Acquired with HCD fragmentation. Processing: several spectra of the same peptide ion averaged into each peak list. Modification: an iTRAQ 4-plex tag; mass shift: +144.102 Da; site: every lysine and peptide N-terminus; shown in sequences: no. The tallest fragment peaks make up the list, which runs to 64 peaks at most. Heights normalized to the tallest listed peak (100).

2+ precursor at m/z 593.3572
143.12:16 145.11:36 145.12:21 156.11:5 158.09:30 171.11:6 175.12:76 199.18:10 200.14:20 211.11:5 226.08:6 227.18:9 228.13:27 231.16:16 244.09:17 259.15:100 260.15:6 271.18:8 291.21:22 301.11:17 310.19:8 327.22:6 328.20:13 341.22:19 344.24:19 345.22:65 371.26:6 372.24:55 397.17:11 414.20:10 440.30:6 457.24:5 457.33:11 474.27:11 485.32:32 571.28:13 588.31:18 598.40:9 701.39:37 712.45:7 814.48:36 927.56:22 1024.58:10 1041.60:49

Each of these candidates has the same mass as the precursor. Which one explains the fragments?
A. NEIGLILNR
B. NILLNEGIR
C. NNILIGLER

Best fit: B

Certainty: 99%
Annotation:
int GI-CO	143.12
cleaved tag	145.11
y1-NH3	158.09
int GI	171.11
y1	175.12
int IL-CO	199.18
int LN-CO	200.14
int NE-H2O	226.08
int IL	227.18
int LN	228.13
a1	231.16
int NE	244.09
b1	259.15
b1 M+1	260.15
y2-NH3	271.18
int NEG	301.11
y3-H2O	327.22
y3-NH3	328.20
int LLN	341.22
a2	344.24
y3	345.22
b2	372.24
int LNEG	414.20
y4-NH3	457.24
a3	457.33
y4	474.27
b3	485.32
y5-NH3	571.28
y5	588.31
b4	598.40
y6	701.39
b5	712.45
y7	814.48
y8	927.56